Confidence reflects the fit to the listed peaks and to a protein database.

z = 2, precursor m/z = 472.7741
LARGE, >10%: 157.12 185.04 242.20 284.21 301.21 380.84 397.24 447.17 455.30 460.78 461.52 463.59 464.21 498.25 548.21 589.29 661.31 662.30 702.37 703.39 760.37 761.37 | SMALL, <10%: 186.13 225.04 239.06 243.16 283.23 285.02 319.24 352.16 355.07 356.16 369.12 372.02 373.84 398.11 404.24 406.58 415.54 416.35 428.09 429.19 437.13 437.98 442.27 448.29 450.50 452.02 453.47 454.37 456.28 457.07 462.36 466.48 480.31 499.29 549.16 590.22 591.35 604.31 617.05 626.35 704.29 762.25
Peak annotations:
- 319.24: y3+
- 447.17: y5+
- 548.21: y6+
- 661.31: y7+
- 760.37: y8+
- 380.84: y8++
- 185.04: b2+
- 284.21: b3+
- 397.24: b4+
- 498.25: b5+
- 626.35: b7+
- 429.19: y5-H2O+
- 480.31: b5-H2O+
- 157.12: a2+
- 463.59: precursor-H2O++
- 398.11: b4+ isotope
- 448.29: y5+ isotope
- 499.29: b5+ isotope
- 549.16: y6+ isotope
- 662.30: y7+ isotope
- 761.37: y8+ isotope
Candidate peptides:
* AIVLTGAGDK, probability 99%
Mods: none
Calculated monoisotopic mass: 943.5338 Da
Explained intensity: 53%
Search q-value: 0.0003
Observed mass: 943.534 Da
Residues whose order the peaks leave open: A1-I2, G6-A7, G8-K10

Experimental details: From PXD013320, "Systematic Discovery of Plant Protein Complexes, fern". Sample species: Ceratopteris richardii. Sample details: run type: fraction series; material: frond extract; extract: native extract, size exclusion chromatography. Protein digestion was performed with trypsin. The instrument was Orbitrap Fusion. Fragments were measured at unit resolution, so match them within 0.5 m/z.